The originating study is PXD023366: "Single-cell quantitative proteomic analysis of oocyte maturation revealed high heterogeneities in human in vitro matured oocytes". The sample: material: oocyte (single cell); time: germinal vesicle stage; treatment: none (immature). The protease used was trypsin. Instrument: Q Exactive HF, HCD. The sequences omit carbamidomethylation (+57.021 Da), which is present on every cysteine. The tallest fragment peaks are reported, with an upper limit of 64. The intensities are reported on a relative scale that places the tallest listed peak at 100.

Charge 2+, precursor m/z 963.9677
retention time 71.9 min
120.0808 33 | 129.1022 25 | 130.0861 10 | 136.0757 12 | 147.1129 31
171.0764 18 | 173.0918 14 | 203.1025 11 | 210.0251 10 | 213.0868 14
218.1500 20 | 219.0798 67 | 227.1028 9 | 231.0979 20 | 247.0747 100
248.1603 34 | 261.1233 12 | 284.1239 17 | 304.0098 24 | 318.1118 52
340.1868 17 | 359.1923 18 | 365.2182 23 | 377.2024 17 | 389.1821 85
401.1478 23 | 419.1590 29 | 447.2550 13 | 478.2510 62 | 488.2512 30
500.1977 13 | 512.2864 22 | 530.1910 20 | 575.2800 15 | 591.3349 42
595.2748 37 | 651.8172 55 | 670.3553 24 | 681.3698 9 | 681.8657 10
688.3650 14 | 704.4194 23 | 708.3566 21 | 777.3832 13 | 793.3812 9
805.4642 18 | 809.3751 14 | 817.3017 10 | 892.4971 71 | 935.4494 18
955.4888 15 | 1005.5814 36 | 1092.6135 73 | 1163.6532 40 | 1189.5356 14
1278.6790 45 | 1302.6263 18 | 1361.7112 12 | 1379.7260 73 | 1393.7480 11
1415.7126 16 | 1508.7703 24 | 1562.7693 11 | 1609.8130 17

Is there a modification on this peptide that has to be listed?
No, none to report.

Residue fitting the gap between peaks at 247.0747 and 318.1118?
Gap of 71.0371 observed, consistent with residue mass 71.0371 for alanine (A).

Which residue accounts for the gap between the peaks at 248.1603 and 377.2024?
The interval measures 129.0421 and matches glutamate (E), residue mass 129.0426.

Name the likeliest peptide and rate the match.
DMATETDASLSTLLTETK (almost certain)

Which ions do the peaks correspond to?
147.1129 y1, 248.1603 y2, 377.2024 y3, 478.2510 y4, 591.3349 y5, 704.4194 y6, 805.4642 y7, 892.4971 y8, 1005.5814 y9, 1092.6135 y10, 1163.6532 y11, 1278.6790 y12, 1379.7260 y13, 1508.7703 y14, 1609.8130 y15, 247.0747 b2, 318.1118 b3, 419.1590 b4, 129.1022 y1-H2O, 130.0861 y1-NH3, 359.1923 y3-H2O, 1361.7112 y13-H2O, 401.1478 b4-H2O, 530.1910 b5-H2O, 817.3017 b8-H2O, 219.0798 a2, 173.0918 int(AT), 203.1025 int(TE-CO), 213.0868 int(TE-H2O), 231.0979 int(TE)